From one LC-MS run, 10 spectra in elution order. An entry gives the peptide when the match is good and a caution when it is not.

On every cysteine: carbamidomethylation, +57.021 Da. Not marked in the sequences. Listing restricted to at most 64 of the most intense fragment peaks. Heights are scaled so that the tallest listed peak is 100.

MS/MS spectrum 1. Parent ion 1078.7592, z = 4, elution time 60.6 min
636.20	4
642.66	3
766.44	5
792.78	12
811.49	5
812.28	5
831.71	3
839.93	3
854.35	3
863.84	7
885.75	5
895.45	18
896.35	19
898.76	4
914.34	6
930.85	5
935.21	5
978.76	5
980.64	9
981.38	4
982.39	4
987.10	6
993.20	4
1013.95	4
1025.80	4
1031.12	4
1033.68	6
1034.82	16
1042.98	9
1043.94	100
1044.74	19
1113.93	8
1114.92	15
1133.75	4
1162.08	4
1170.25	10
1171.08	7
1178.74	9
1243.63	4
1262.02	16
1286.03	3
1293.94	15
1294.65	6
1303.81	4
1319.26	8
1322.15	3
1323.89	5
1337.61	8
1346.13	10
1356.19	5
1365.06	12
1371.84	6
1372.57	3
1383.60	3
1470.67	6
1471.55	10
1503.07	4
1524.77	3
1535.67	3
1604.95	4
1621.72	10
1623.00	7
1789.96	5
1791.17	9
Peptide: no reliable match

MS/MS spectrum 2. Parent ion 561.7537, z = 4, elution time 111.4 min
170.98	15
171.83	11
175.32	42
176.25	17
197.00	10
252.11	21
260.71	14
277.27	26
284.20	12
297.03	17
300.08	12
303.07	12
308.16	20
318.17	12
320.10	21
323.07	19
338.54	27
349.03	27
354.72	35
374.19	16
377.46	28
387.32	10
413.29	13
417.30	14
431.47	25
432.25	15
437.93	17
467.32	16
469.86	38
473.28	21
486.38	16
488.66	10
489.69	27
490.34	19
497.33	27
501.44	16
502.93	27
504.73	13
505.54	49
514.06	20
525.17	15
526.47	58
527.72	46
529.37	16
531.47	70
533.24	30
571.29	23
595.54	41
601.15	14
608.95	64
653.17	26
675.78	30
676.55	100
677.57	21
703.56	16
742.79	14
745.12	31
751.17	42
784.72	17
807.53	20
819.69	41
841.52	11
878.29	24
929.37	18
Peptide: SQQERDPWYDWDHPDLR with an M+1 precursor
P(correct): 50%
Other contenders: SQQERDPWYDWDHPDLR[Deamidated] 25%; SQQER[Deamidated]DPWYDWDHPDLR 5%; anything else 20%
Identified fragments for the leading candidate:
170.98	15	?
171.83	11	?
175.32	42	y(1)
176.25	17	?
197.00	10	?
252.11	21	?
260.71	14	?
277.27	26	?
284.20	12	?
297.03	17	?
300.08	12	?
303.07	12	?
308.16	20	?
318.17	12	?
320.10	21	?
323.07	19	?
338.54	27	?
349.03	27	?
354.72	35	?
374.19	16	?
377.46	28	?
387.32	10	?
413.29	13	?
417.30	14	?
431.47	25	?
432.25	15	?
437.93	17	?
467.32	16	?
469.86	38	y(7)++
473.28	21	b(4)
486.38	16	?
488.66	10	?
489.69	27	?
490.34	19	?
497.33	27	?
501.44	16	?
502.93	27	?
504.73	13	?
505.54	49	?
514.06	20	?
525.17	15	?
526.47	58	?
527.72	46	y(8)++
529.37	16	?
531.47	70	?
533.24	30	?
571.29	23	?
595.54	41	b(9)++
601.15	14	?
608.95	64	y(9)++
653.17	26	?
675.78	30	?
676.55	100	?
677.57	21	?
703.56	16	?
742.79	14	?
745.12	31	?
751.17	42	?
784.72	17	?
807.53	20	?
819.69	41	?
841.52	11	b(7)
878.29	24	?
929.37	18	?

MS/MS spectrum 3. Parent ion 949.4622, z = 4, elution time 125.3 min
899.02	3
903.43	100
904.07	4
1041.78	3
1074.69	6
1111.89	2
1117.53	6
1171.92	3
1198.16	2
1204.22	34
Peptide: ISSDLDGHPVPKQAFTDVATGSLGQGLGAACGM[Oxidation]AYTGK with an M+1 precursor
P(correct): 40%
Other contenders: ISSDLDGHPVP[Oxidation]KQAFTDVATGSLGQGLGAACGMAYTGK with an M+1 precursor 5%; ISSDLDGHP[Oxidation]VPKQAFTDVATGSLGQGLGAACGMAYTGK with an M+1 precursor 5%; anything else 50%
The doubt is over which residue is modified.
Identified fragments for the leading candidate:
899.02	3	?
903.43	100	y(8)
904.07	4	?
1041.78	3	?
1074.69	6	?
1111.89	2	?
1117.53	6	?
1171.92	3	?
1198.16	2	?
1204.22	34	?

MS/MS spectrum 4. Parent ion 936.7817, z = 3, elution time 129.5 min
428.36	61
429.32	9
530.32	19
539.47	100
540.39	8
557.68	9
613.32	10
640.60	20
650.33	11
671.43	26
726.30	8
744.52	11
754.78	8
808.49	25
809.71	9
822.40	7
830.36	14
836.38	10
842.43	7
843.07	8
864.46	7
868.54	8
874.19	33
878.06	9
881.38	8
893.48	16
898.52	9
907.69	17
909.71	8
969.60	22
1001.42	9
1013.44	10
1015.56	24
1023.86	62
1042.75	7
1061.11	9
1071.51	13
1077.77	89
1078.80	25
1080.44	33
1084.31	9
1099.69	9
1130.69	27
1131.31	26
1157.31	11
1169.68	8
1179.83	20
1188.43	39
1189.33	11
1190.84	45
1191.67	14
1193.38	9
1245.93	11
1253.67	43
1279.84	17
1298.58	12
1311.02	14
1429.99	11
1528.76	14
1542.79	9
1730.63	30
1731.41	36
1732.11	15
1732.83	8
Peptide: STLMDTLFN[Deamidated]TKFESDPATHNEPGVR
P(correct): 70%
Other contenders: STLMDTLFNTKFESDPATHNEPGVR with an M+1 precursor 15%; anything else 15%
Identified fragments for the leading candidate:
428.36	61	y(4)
429.32	9	y(4) M+1
530.32	19	b(5)-H2O
539.47	100	y(10)++ or y(5)-H2O
540.39	8	?
557.68	9	?
613.32	10	?
640.60	20	y(12)++
650.33	11	?
671.43	26	y(6)
726.30	8	?
744.52	11	b(7)-H2O
754.78	8	y(20)+++
808.49	25	y(7)
809.71	9	?
822.40	7	?
830.36	14	?
836.38	10	?
842.43	7	y(15)++
843.07	8	?
864.46	7	?
868.54	8	?
874.19	33	y(23)+++
878.06	9	?
881.38	8	a(8)
893.48	16	?
898.52	9	?
907.69	17	?
909.71	8	?
969.60	22	?
1001.42	9	b(18)++
1013.44	10	?
1015.56	24	?
1023.86	62	y(18)++
1042.75	7	?
1061.11	9	?
1071.51	13	?
1077.77	89	y(10)
1078.80	25	y(10) M+1
1080.44	33	y(19)++
1084.31	9	?
1099.69	9	?
1130.69	27	?
1131.31	26	y(20)++
1157.31	11	?
1169.68	8	?
1179.83	20	y(21)-H2O++
1188.43	39	y(21)++
1189.33	11	?
1190.84	45	b(21)++
1191.67	14	?
1193.38	9	?
1245.93	11	?
1253.67	43	b(11)
1279.84	17	y(12)
1298.58	12	?
1311.02	14	y(23)++
1429.99	11	?
1528.76	14	?
1542.79	9	?
1730.63	30	?
1731.41	36	?
1732.11	15	?
1732.83	8	?

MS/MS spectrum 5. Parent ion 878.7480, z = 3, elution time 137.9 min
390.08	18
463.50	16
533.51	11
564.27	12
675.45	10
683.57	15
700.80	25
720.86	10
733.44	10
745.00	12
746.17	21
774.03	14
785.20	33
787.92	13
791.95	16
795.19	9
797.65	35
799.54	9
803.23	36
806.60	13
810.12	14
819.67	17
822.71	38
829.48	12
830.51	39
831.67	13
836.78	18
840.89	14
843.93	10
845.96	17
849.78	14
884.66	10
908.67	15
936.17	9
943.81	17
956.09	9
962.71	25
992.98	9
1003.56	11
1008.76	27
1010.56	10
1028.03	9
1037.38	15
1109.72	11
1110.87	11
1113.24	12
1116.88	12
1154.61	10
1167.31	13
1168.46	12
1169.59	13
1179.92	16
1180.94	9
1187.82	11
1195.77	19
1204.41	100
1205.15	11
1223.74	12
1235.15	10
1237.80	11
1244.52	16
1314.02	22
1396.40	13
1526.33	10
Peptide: LLPFHLQLFQNN[Deamidated]CGESDQDTEK
P(correct): 30%
Other contenders: LLPFHLQLFQN[Deamidated]NCGESDQDTEK 25%; LLPFHLQLFQNNCGESDQDTEK with an M+1 precursor 20%; LLPFHLQLFQ[Deamidated]NNCGESDQDTEK 10%
Identified fragments for the leading candidate:
390.08	18	?
463.50	16	?
533.51	11	?
564.27	12	?
675.45	10	?
683.57	15	?
700.80	25	?
720.86	10	?
733.44	10	?
745.00	12	?
746.17	21	?
774.03	14	?
785.20	33	?
787.92	13	?
791.95	16	?
795.19	9	?
797.65	35	?
799.54	9	?
803.23	36	?
806.60	13	?
810.12	14	?
819.67	17	?
822.71	38	y(7)
829.48	12	?
830.51	39	?
831.67	13	?
836.78	18	?
840.89	14	?
843.93	10	?
845.96	17	?
849.78	14	b(7)
884.66	10	?
908.67	15	?
936.17	9	?
943.81	17	?
956.09	9	?
962.71	25	b(8)
992.98	9	?
1003.56	11	?
1008.76	27	y(9)
1010.56	10	?
1028.03	9	?
1037.38	15	?
1109.72	11	b(9)
1110.87	11	?
1113.24	12	?
1116.88	12	?
1154.61	10	?
1167.31	13	?
1168.46	12	?
1169.59	13	?
1179.92	16	?
1180.94	9	?
1187.82	11	?
1195.77	19	?
1204.41	100	y(20)++
1205.15	11	?
1223.74	12	?
1235.15	10	?
1237.80	11	b(10)
1244.52	16	?
1314.02	22	?
1396.40	13	?
1526.33	10	?

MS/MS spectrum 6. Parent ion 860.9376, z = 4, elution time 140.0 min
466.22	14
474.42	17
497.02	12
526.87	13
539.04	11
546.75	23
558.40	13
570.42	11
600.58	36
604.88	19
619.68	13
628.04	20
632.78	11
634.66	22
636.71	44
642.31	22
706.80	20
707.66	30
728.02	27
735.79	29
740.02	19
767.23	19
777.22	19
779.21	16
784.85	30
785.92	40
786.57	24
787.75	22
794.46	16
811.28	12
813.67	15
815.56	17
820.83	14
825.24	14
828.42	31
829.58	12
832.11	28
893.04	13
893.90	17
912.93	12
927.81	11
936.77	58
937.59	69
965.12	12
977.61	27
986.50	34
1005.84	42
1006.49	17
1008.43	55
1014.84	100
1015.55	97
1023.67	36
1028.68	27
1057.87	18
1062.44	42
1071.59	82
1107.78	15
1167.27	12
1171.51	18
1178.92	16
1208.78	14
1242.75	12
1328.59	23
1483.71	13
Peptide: AAEFHKLNCEVLGVSVDSQFTHLAWINTPR with an M+1 precursor
P(correct): 85%
Other contenders: anything else 15%
Identified fragments:
466.22	14	?
474.42	17	?
497.02	12	?
526.87	13	?
539.04	11	?
546.75	23	?
558.40	13	?
570.42	11	?
600.58	36	y(5)
604.88	19	?
619.68	13	?
628.04	20	?
632.78	11	?
634.66	22	?
636.71	44	?
642.31	22	?
706.80	20	?
707.66	30	?
728.02	27	?
735.79	29	b(13)++
740.02	19	?
767.23	19	?
777.22	19	?
779.21	16	?
784.85	30	?
785.92	40	y(13)++
786.57	24	y(6)
787.75	22	?
794.46	16	?
811.28	12	?
813.67	15	?
815.56	17	?
820.83	14	?
825.24	14	?
828.42	31	b(15)++
829.58	12	?
832.11	28	?
893.04	13	y(15)++
893.90	17	?
912.93	12	?
927.81	11	?
936.77	58	y(16)++
937.59	69	?
965.12	12	?
977.61	27	?
986.50	34	y(17)++
1005.84	42	?
1006.49	17	?
1008.43	55	?
1014.84	100	y(18)++
1015.55	97	?
1023.67	36	b(27)+++
1028.68	27	?
1057.87	18	?
1062.44	42	?
1071.59	82	b(9)
1107.78	15	y(9)
1167.27	12	b(21)++
1171.51	18	?
1178.92	16	?
1208.78	14	y(10)
1242.75	12	?
1328.59	23	?
1483.71	13	y(12)

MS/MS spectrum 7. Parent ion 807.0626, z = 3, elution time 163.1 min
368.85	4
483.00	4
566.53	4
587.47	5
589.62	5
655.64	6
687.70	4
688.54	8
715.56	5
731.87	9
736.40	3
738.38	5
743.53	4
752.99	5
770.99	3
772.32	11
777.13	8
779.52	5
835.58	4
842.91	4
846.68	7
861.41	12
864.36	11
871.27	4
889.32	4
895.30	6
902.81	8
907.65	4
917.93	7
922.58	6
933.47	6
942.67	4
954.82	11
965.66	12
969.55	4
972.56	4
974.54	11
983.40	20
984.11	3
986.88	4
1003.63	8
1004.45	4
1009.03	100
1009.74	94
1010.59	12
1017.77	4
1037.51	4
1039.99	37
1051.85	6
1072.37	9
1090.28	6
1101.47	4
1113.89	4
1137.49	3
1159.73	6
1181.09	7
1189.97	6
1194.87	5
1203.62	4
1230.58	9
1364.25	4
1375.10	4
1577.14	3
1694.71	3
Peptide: GALVLGYEGWLAGYQMN[Deamidated]FETAK
P(correct): 40%
Other contenders: GALVLGYEGWLAGYQ[Deamidated]MNFETAK 25%; anything else 35%
The doubt is over which residue is modified.
Identified fragments for the leading candidate:
368.85	4	?
483.00	4	?
566.53	4	?
587.47	5	?
589.62	5	?
655.64	6	?
687.70	4	y(12)++
688.54	8	?
715.56	5	?
731.87	9	?
736.40	3	?
738.38	5	?
743.53	4	?
752.99	5	?
770.99	3	?
772.32	11	?
777.13	8	?
779.52	5	?
835.58	4	?
842.91	4	?
846.68	7	b(16)-H2O++
861.41	12	?
864.36	11	y(15)-H2O++
871.27	4	?
889.32	4	?
895.30	6	?
902.81	8	?
907.65	4	?
917.93	7	?
922.58	6	?
933.47	6	?
942.67	4	?
954.82	11	y(16)++
965.66	12	?
969.55	4	y(8)
972.56	4	?
974.54	11	y(17)-H2O++
983.40	20	y(17)++
984.11	3	?
986.88	4	?
1003.63	8	?
1004.45	4	?
1009.03	100	?
1009.74	94	?
1010.59	12	?
1017.77	4	?
1037.51	4	?
1039.99	37	y(18)++
1051.85	6	?
1072.37	9	?
1090.28	6	?
1101.47	4	?
1113.89	4	?
1137.49	3	?
1159.73	6	b(11)
1181.09	7	?
1189.97	6	?
1194.87	5	?
1203.62	4	?
1230.58	9	b(12)
1364.25	4	?
1375.10	4	?
1577.14	3	?
1694.71	3	?

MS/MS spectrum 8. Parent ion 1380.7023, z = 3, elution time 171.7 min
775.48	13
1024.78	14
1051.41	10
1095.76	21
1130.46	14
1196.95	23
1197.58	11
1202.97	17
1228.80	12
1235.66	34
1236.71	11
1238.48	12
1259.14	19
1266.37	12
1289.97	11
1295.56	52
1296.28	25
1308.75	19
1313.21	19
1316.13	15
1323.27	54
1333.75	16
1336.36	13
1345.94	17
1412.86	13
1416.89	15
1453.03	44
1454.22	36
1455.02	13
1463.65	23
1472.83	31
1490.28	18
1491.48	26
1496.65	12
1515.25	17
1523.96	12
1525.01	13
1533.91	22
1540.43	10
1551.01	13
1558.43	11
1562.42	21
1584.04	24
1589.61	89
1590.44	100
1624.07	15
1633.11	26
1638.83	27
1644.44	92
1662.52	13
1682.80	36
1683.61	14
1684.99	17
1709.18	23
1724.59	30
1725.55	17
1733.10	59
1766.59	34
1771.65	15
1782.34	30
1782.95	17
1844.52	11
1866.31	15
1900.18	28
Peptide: AALPSHVVTMLDNFPTN[Deamidated]LHPMSQLSAAVTALNSESTFAR
P(correct): 35%
Other contenders: AALPSHVVTMLDNFPTNLHPMSQ[Deamidated]LSAAVTALNSESTFAR 20%; AALPSHVVTMLDNFPTNLHPMSQLSAAVTALNSESTFAR with an M+1 precursor 10%; AALPSHVVTMLDN[Deamidated]FPTNLHPMSQLSAAVTALNSESTFAR 10%; anything else 25%
Identified fragments for the leading candidate:
775.48	13	b(8)
1024.78	14	?
1051.41	10	?
1095.76	21	y(10)
1130.46	14	?
1196.95	23	?
1197.58	11	?
1202.97	17	?
1228.80	12	?
1235.66	34	b(12)
1236.71	11	b(12) M+1
1238.48	12	?
1259.14	19	?
1266.37	12	?
1289.97	11	?
1295.56	52	y(12)
1296.28	25	?
1308.75	19	b(24)++
1313.21	19	?
1316.13	15	?
1323.27	54	?
1333.75	16	?
1336.36	13	?
1345.94	17	?
1412.86	13	?
1416.89	15	?
1453.03	44	y(27)++
1454.22	36	?
1455.02	13	?
1463.65	23	?
1472.83	31	b(28)++
1490.28	18	?
1491.48	26	?
1496.65	12	b(14)
1515.25	17	?
1523.96	12	?
1525.01	13	y(15)
1533.91	22	?
1540.43	10	?
1551.01	13	?
1558.43	11	?
1562.42	21	?
1584.04	24	?
1589.61	89	?
1590.44	100	?
1624.07	15	?
1633.11	26	y(30)++
1638.83	27	?
1644.44	92	?
1662.52	13	?
1682.80	36	?
1683.61	14	?
1684.99	17	?
1709.18	23	?
1724.59	30	?
1725.55	17	?
1733.10	59	y(32)++
1766.59	34	?
1771.65	15	?
1782.34	30	y(33)++
1782.95	17	?
1844.52	11	?
1866.31	15	?
1900.18	28	?

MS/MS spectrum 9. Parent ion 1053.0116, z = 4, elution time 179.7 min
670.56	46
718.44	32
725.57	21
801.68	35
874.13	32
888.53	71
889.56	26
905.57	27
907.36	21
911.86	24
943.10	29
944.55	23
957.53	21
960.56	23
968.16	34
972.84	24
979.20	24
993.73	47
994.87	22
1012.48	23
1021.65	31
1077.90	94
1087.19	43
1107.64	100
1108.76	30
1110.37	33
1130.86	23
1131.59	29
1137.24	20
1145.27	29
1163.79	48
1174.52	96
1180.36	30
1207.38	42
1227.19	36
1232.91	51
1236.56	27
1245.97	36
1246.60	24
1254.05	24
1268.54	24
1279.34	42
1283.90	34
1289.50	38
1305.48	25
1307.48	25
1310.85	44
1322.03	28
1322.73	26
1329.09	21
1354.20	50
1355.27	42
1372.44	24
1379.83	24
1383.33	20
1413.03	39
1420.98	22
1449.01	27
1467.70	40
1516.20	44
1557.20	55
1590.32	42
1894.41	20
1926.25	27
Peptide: QFLLDSGYFSDNILCHFCASMISGLVTTAASMPVDIVK with an M+1 precursor
P(correct): 30%
Other contenders: Q[Deamidated]FLLDSGYFSDNILCHFCASMISGLVTTAASMPVDIVK 25%; QFLLDSGYFSDN[Deamidated]ILCHFCASMISGLVTTAASMPVDIVK 20%; anything else 25%
Identified fragments for the leading candidate:
670.56	46	y(6)
718.44	32	?
725.57	21	?
801.68	35	y(7)
874.13	32	?
888.53	71	y(8)
889.56	26	y(8) M+1
905.57	27	?
907.36	21	?
911.86	24	?
943.10	29	?
944.55	23	?
957.53	21	?
960.56	23	y(19)++
968.16	34	?
972.84	24	?
979.20	24	?
993.73	47	?
994.87	22	?
1012.48	23	?
1021.65	31	?
1077.90	94	?
1087.19	43	?
1107.64	100	?
1108.76	30	?
1110.37	33	?
1130.86	23	?
1131.59	29	y(11)
1137.24	20	?
1145.27	29	b(19)++
1163.79	48	?
1174.52	96	?
1180.36	30	?
1207.38	42	?
1227.19	36	?
1232.91	51	y(12)
1236.56	27	y(34)+++
1245.97	36	?
1246.60	24	?
1254.05	24	b(21)++
1268.54	24	?
1279.34	42	?
1283.90	34	?
1289.50	38	?
1305.48	25	?
1307.48	25	?
1310.85	44	b(22)++
1322.03	28	?
1322.73	26	?
1329.09	21	?
1354.20	50	b(23)++
1355.27	42	?
1372.44	24	?
1379.83	24	?
1383.33	20	?
1413.03	39	?
1420.98	22	?
1449.01	27	?
1467.70	40	?
1516.20	44	?
1557.20	55	?
1590.32	42	?
1894.41	20	?
1926.25	27	?

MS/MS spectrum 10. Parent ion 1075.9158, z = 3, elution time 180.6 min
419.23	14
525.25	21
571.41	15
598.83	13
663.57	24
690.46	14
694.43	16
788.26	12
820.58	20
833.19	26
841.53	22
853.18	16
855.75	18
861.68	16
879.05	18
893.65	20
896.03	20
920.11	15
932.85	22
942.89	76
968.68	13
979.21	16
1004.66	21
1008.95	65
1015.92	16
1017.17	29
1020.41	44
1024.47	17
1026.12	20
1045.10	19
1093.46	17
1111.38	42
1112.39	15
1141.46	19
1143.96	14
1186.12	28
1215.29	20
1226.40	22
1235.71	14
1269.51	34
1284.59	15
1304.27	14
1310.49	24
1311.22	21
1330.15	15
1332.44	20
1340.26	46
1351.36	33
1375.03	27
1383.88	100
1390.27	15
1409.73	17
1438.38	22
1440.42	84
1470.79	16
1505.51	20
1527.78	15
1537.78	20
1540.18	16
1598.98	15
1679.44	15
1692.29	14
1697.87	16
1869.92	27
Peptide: ACTQPGETVLVTAAAGATGLAVIDVATNILQAK with an M+1 precursor
P(correct): 60%
Other contenders: anything else 40%
Identified fragments:
419.23	14	?
525.25	21	?
571.41	15	?
598.83	13	?
663.57	24	?
690.46	14	?
694.43	16	?
788.26	12	?
820.58	20	?
833.19	26	?
841.53	22	y(8)-NH3 or b(18)-H2O++
853.18	16	?
855.75	18	?
861.68	16	?
879.05	18	b(19)++
893.65	20	?
896.03	20	?
920.11	15	?
932.85	22	?
942.89	76	?
968.68	13	?
979.21	16	?
1004.66	21	?
1008.95	65	?
1015.92	16	?
1017.17	29	?
1020.41	44	b(22)++
1024.47	17	?
1026.12	20	y(22)-H2O++
1045.10	19	?
1093.46	17	?
1111.38	42	?
1112.39	15	?
1141.46	19	y(24)++
1143.96	14	?
1186.12	28	?
1215.29	20	?
1226.40	22	?
1235.71	14	?
1269.51	34	?
1284.59	15	y(12)
1304.27	14	?
1310.49	24	?
1311.22	21	?
1330.15	15	?
1332.44	20	?
1340.26	46	?
1351.36	33	?
1375.03	27	?
1383.88	100	b(29)++
1390.27	15	?
1409.73	17	?
1438.38	22	?
1440.42	84	b(30)++
1470.79	16	b(15)
1505.51	20	?
1527.78	15	b(16)
1537.78	20	?
1540.18	16	b(32)++
1598.98	15	?
1679.44	15	?
1692.29	14	?
1697.87	16	y(17)
1869.92	27	b(20)

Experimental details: The sample derives from Bos taurus. Sample conditions: material: brain cortex; health: healthy; treatment: adult (7-12 years). The sample was digested using trypsin. MS instrument: LTQ Orbitrap | fragmentation: CID. Expect fragment mass errors of up to 0.5 m/z.